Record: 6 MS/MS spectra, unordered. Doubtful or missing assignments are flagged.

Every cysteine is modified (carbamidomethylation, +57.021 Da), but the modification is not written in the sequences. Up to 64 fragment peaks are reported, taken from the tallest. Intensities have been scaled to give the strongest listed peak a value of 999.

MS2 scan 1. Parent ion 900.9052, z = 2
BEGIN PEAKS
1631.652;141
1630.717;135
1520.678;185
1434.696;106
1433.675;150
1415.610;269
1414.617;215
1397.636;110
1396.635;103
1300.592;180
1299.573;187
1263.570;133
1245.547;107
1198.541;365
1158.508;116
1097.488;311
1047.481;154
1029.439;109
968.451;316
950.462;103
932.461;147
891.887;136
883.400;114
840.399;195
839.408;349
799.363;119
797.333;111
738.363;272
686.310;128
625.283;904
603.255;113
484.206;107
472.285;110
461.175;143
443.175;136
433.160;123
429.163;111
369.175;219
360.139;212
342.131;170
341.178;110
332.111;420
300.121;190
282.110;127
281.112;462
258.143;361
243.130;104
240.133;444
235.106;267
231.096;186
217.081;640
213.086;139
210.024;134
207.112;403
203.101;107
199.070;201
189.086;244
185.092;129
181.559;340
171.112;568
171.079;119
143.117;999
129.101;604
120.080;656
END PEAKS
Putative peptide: GLSEDTTEETLKESFD (confidence 0.99)
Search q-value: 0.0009 | Neutral mass: 1799.796 Da
Labelled peaks: 143.117 = a2, 625.283 = y5, 120.080 = imm. F, 217.081 = internal SE, 171.112 = b2, 281.112 = y2, 240.133 = b3-H2O, 207.112 = internal SF-CO, 1198.541 = y10, 258.143 = b3, 839.408 = y7, 968.451 = y8, 1097.488 = y9, 738.363 = y6, 1415.610 = y12 M+1, 235.106 = internal SF, 189.086 = internal SE-CO, 369.175 = b4-H2O, 1414.617 = y12, 360.139 = internal TEE, 199.070 = internal SE-H2O, 1299.573 = y11, 231.096 = internal TE, 1520.678 = b14, 342.131 = internal TEE-H2O, 1433.675 = b13, 213.086 = internal TE-H2O, 891.887 = precursor-H2O 2+, 185.092 = internal TT-H2O, 1158.508 = b11-H2O, 603.255 = b6, 203.101 = internal TT, 484.206 = b5-H2O

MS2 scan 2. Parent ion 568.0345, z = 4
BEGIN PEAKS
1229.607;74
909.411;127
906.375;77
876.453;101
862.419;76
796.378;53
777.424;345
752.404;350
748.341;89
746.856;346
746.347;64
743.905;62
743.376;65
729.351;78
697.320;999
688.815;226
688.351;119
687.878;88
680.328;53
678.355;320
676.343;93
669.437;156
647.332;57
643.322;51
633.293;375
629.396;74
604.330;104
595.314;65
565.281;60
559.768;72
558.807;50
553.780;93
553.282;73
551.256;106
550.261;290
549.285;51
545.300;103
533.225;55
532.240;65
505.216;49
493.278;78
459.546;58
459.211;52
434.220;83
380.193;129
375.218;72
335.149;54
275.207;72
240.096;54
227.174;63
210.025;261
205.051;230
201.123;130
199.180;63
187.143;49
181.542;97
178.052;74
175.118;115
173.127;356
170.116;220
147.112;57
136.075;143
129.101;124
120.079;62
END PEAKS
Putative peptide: IEHLGQVVQCSREEGLVCR (confidence 0.99)
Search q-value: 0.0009 | Neutral mass: 2268.109 Da
Labelled peaks: 697.320 = y11 2+, 633.293 = y10 2+, 746.856 = y12 2+, 777.424 = b7, 678.355 = b6, 688.815 = y11-NH3 2+, 380.193 = b3, 175.118 = y1, 604.330 = y5, 553.780 = y9 2+ M+1, 676.343 = y17 3+, 434.220 = y3, 493.278 = b4, 862.419 = y7, 553.282 = y9 2+, 335.149 = y2, 796.378 = y13 2+

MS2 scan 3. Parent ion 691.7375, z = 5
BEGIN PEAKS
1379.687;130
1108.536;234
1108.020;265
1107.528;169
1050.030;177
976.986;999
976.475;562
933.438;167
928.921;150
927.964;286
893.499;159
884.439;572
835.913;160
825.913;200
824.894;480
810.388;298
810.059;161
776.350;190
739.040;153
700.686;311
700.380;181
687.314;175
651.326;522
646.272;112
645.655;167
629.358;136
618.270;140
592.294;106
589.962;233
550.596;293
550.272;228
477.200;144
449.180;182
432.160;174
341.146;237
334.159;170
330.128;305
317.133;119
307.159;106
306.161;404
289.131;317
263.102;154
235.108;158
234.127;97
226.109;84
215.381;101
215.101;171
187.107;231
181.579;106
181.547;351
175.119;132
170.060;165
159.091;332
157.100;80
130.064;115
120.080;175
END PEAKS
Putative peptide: CTWTKWFDIDFPSPGPHGGDKETYNNIIR as its M+3 isotope (confidence 0.90)
Neutral mass: 3453.651 Da (M+3 peak)
Labelled peaks: 884.439 = y16 2+, 976.475 = y18 2+, 651.326 = y18 3+, 159.091 = imm. W, 927.964 = y17 2+, 589.962 = y16 3+, 449.180 = internal WFD, 120.080 = imm. F, 1107.528 = y20 2+, 835.913 = y15 2+, 175.119 = y1, 1379.687 = y12

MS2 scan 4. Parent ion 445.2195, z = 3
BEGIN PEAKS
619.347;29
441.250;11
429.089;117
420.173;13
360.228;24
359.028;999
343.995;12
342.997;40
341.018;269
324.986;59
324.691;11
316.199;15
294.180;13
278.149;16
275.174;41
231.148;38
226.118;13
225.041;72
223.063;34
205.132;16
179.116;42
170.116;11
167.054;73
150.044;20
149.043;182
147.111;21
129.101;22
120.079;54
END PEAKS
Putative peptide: KCMPTFQFFK (confidence 0.65)
Neutral mass: 1332.637 Da
Labelled peaks: 120.079 = imm. F, 129.101 = y1-H2O, 147.111 = y1, 294.180 = y2, 420.173 = b3, 441.250 = y3

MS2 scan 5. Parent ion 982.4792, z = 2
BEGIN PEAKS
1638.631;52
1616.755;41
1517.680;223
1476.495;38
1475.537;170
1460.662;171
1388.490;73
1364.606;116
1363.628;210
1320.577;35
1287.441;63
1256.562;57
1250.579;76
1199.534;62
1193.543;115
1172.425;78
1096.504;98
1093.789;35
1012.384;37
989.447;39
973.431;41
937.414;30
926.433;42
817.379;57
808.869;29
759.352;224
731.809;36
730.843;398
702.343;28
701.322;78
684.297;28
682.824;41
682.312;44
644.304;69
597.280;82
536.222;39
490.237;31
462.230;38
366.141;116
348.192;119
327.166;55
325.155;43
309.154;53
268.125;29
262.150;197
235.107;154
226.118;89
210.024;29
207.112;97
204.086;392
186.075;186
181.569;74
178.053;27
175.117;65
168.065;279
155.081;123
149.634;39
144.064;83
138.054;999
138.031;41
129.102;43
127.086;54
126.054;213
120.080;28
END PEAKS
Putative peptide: SFIVGPP(+15.99)GPP(+15.99)GPQGPP(+15.99)GDSR (confidence 0.70)
Neutral mass: 1962.944 Da
Labelled peaks: 730.843 = y15 2+, 759.352 = y16 2+, 1517.680 = y16, 1363.628 = y14, 262.150 = y2, 1460.662 = y15, 235.107 = b2, 348.192 = b3, 1193.543 = y12, 1096.504 = y11, 207.112 = a2, 597.280 = y12 2+, 701.322 = y7, 1250.579 = y13, 644.304 = y6, 175.117 = y1, 682.312 = y14 2+, 926.433 = y9, 1616.755 = y17, 684.297 = y7-NH3, 120.080 = imm. F

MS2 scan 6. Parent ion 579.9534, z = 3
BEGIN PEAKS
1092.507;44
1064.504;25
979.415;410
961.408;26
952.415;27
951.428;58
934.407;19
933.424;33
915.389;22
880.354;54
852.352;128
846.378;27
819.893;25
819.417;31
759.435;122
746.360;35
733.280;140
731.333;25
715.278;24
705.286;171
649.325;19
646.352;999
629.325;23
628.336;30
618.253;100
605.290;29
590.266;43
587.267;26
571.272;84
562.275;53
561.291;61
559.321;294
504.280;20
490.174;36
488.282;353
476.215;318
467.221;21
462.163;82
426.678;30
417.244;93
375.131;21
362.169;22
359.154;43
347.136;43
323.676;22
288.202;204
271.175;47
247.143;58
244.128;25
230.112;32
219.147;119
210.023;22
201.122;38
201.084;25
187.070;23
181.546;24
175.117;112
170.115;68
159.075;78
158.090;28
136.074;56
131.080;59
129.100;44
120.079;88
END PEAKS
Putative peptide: VFDKDGN(-17.03)GYISAAELR (confidence 0.70)
Neutral mass: 1736.838 Da
Labelled peaks: 646.352 = y6, 979.415 = b9, 488.282 = y4, 559.321 = y5, 288.202 = y2, 759.435 = y7, 219.147 = a2, 175.117 = y1, 417.244 = y3, 120.079 = imm. F, 159.075 = internal SA, 131.080 = internal SA-CO, 247.143 = b2, 136.074 = imm. Y, 271.175 = y2-NH3, 1092.507 = b10, 359.154 = internal DKD, 590.266 = b11 2+, 201.122 = internal IS, 746.360 = y14 2+, 230.112 = internal SAA, 628.336 = y6-H2O, 605.290 = b5, 158.090 = y1-NH3, 961.408 = b9-H2O, 819.893 = y15 2+, 1064.504 = a10, 244.128 = internal DK, 629.325 = y6-NH3, 362.169 = b3, 323.676 = y6 2+, 375.131 = internal GN(-17.03)GY

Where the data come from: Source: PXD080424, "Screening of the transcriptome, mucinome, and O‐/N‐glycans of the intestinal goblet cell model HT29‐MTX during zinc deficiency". The sample comes from Homo sapiens. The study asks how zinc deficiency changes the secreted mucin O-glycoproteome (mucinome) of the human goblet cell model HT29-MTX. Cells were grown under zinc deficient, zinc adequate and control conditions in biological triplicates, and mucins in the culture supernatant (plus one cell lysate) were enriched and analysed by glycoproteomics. Peptides were generated by digestion with trypsin. Mass spectrometer: Orbitrap Eclipse. Fragmentation method: HCD.